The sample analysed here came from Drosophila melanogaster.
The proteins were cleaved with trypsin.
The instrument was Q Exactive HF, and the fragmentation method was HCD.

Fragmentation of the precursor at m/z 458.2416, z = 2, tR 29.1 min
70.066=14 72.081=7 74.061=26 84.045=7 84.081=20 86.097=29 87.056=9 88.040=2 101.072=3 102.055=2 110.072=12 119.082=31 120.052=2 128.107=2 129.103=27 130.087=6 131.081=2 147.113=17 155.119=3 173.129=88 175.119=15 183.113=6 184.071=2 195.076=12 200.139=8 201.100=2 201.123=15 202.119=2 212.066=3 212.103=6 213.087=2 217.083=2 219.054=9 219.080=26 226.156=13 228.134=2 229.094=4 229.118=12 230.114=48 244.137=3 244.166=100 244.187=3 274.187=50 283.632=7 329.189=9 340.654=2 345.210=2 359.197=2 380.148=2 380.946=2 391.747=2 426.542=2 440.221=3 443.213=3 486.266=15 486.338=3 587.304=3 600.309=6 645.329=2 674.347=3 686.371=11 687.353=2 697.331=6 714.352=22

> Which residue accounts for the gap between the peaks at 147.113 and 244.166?
Spacing 97.053 -> proline (P), residue mass 97.053.

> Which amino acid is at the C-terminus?
K = lysine.

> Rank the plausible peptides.
* TQVEVDPK | 0.99

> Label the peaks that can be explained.
| m/z | ion |
|---|---|
| 70.066 | Imm-P |
| 72.081 | Imm-V |
| 74.061 | a1 |
| 84.045 | Imm-E-H2O |
| 84.081 | Imm-K-NH3 |
| 88.040 | Imm-D |
| 101.072 | Imm-Q |
| 102.055 | Imm-E |
| 129.103 | y1-H2O |
| 130.087 | y1-NH3 |
| 147.113 | y1 |
| 202.119 | a2 |
| 212.103 | b2-H2O |
| 213.087 | b2-NH3 |
| 226.156 | y2-H2O |
| 230.114 | b2 |
| 244.166 | y2 |
| 359.197 | y3 |
| 443.213 | int(VEVD) |
| 587.304 | y5 |
| 686.371 | y6 |

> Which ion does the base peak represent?
The signal at m/z 244.166 is annotated y2: the last 2 residues (PK), charge 1+.

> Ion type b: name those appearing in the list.
b2.

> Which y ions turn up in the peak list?
y1, y2, y3, y5 and y6.